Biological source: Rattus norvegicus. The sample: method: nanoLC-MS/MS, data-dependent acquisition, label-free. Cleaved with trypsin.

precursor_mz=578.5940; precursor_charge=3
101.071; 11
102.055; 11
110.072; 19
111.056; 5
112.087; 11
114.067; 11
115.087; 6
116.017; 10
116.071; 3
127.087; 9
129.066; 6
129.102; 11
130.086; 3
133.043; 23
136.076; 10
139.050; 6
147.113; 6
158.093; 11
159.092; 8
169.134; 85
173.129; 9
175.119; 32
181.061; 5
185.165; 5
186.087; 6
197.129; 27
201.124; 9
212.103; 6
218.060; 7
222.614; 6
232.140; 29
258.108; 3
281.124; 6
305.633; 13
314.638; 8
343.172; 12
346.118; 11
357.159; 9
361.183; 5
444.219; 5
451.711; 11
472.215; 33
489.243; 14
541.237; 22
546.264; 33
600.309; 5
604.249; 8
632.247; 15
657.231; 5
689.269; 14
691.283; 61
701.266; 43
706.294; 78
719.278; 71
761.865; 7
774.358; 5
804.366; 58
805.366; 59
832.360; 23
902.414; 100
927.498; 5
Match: (cam)-REEC(cam)SIPVC(cam)GQEGR
Estimated confidence: 70%
Neutral mass: 1732.760 Da
Peak labels: 175.119 y1, 232.140 y2, 361.183 y3, 489.243 y4, 546.264 y5, 706.294 y6, 805.366 y7, 902.414 y8, 451.711 y8^2, 343.172 b2, 472.215 b3, 632.247 b4, 719.278 b5, 832.360 b6, 158.093 y1-NH3, 689.269 y6-NH3, 701.266 b5-H2O, 444.219 a3, 604.249 a4, 691.283 a5, 804.366 a6, 169.134 int PV-CO, 173.129 int SI-CO, 186.087 int GQ, 197.129 int PV, 201.124 int SI, 218.060 int C(cam)G, 258.108 int QE, 346.118 int C(cam)GQ, 357.159 int PVC(cam), 101.071 Q immonium, 102.055 E immonium, 112.087 R-NH3 immonium, 133.043 C(cam) immonium